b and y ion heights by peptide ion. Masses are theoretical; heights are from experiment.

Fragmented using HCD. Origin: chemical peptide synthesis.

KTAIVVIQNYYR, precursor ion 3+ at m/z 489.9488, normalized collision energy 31
175.119(1899) y1
230.150(200) b2
301.187(100) b3
338.182(1700) y2
372.177(300) y5^2
414.271(1700) b4
428.719(200) y6^2
501.246(2500) y3
513.340(6801) b5
612.408(9999) b6
615.289(8598) y4
725.492(1600) b7
743.347(9599) y5
853.551(200) b8
856.431(3401) y6
955.500(500) y7

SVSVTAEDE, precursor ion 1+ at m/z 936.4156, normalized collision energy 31
148.060(2090) y1
187.108(9999) b2
263.087(5522) y2
274.140(7758) b3
373.208(2536) b4
392.130(3879) y3
463.167(1940) y4
474.256(3879) b5
545.293(1343) b6
564.215(4179) y5
663.283(597) y6
674.336(746) b7

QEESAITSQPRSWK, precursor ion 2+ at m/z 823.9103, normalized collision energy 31
147.113(930) y1
258.108(2093) b2
387.151(1395) b3
474.183(465) b4
545.220(1163) b5
551.804(465) y9^2
587.322(698) y10^2
630.838(930) y11^2
658.304(698) b6
673.378(5346) y5
695.360(1628) y12^2
750.857(1628) b13^2
759.881(930) y13^2
801.437(1860) y6
888.469(3952) y7
989.516(9999) y8
1102.600(4650) y9
1173.637(2790) y10
1260.670(2790) y11
1389.712(2093) y12

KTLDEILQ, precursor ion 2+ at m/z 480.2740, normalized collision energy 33
147.076(9999) y1
230.150(200) b2
260.160(2500) y2
343.234(500) b3
458.261(1100) b4
587.304(2099) b5
700.388(3798) b6
813.472(1000) b7

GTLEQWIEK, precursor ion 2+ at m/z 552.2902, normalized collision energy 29
147.113(1800) y1
159.076(2199) b2
272.160(300) b3
276.155(2400) y2
352.192(100) y5^2
389.239(1700) y3
401.203(400) b4
473.256(2800) y7^2
523.779(200) y8^2
529.262(300) b5
575.319(2900) y4
703.377(5200) y5
715.341(300) b6
828.425(200) b7
832.420(9999) y6
945.504(5800) y7
957.468(100) b8

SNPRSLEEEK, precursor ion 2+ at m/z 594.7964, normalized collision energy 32
147.113(5126) y1
202.082(2563) b2
276.155(4870) y2
405.198(769) y3
455.236(513) b4
494.259(3845) y8^2
655.352(769) b6
734.357(513) y6
784.395(4614) b7
913.437(9999) b8
987.511(2820) y8
1042.480(7948) b9

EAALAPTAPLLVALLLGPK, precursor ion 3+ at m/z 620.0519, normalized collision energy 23
147.113(300) y1
244.166(1000) y2
272.124(1100) b3
301.187(3798) y3
385.208(1400) b4
405.776(1000) y8^2
414.271(1700) y4
456.245(3601) b5
527.355(2600) y5
567.386(6201) y11^2
640.439(3401) y6
654.346(300) b7
701.955(9999) y14^2
711.476(6801) y7
725.383(2700) b8
737.474(3601) y15^2
810.545(5600) y8
923.629(2300) y9
935.520(2300) b10
1036.713(500) y10
1048.604(1300) b11
1133.766(1999) y11

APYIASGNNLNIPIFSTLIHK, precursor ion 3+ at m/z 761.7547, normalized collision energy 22
147.113(345) y1
169.097(690) b2
284.172(517) y2
332.160(1207) b3
445.245(1379) b4
516.282(1034) b5
528.316(9135) y9^2
584.858(690) y10^2
603.314(345) b6
611.388(517) y5
698.420(862) y6
840.975(1034) y15^2
845.488(1379) y7
884.491(1207) y16^2
888.421(1379) b9
920.010(3103) y17^2
958.572(517) y8
976.552(1034) y18^2
1001.505(690) b10
1055.625(9999) y9
1058.083(862) y19^2
1069.076(345) b20^2
1115.548(3276) b11
1228.632(2585) b12
1282.752(517) y11

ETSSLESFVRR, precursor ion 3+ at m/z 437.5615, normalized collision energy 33
175.119(3100) y1
231.098(200) b2
289.182(200) y4^2
331.220(300) y2
332.698(2600) y5^2
397.219(4699) y6^2
453.761(5600) y7^2
497.277(6498) y8^2
540.793(9999) y9^2
577.357(200) y4
591.317(1500) y10^2
664.389(500) y5
793.432(500) y6

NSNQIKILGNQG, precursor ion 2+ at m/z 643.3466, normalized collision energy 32
202.082(9398) b2
204.098(6498) y2
316.125(3300) b3
318.141(1300) y3
375.162(1600) y4
444.184(9999) b4
488.246(2400) y5
541.801(1000) b10^2
557.268(6201) b5
601.330(1200) y6
605.831(1200) b11^2
685.363(1200) b6
729.425(8300) y7
798.447(7900) b7
842.509(4899) y8
911.531(5800) b8
968.552(2500) b9
970.568(1999) y9
1082.595(2800) b10
1084.611(1800) y10

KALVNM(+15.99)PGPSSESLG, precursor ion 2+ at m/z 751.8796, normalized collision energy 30
189.123(5097) y2
200.139(1100) b2
276.155(2199) y3
313.223(3501) b3
405.198(400) y4
412.292(6098) b4
414.226(4299) b8^2
462.752(1100) b9^2
506.268(1700) b10^2
526.335(1700) b5
549.784(1100) b11^2
614.306(1300) b12^2
657.822(3100) b13^2
673.370(9999) b6
676.315(2800) y7
714.364(600) b14^2
733.336(500) y8
770.423(500) b7
827.444(6801) b8
830.389(8197) y9
924.497(500) b9
977.424(600) y10
1011.529(3798) b10
1091.467(500) y11
1098.561(1700) b11
1227.604(2600) b12
1314.636(2900) b13

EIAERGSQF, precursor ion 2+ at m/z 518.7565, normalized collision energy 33
166.086(3200) y1
243.134(800) b2
294.145(200) y2
454.235(200) y8^2
594.299(800) y5
599.315(200) b5
723.342(1600) y6
743.368(600) b7
794.379(9999) y7
871.427(1000) b8
907.463(300) y8

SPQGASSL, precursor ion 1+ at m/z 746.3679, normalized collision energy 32
185.092(2700) b2
219.134(1400) y2
306.166(400) y3
313.151(2800) b3
370.172(6201) b4
434.225(400) y5
441.209(9999) b5
528.241(3401) b6
562.283(1000) y6
615.273(1400) b7
659.336(3200) y7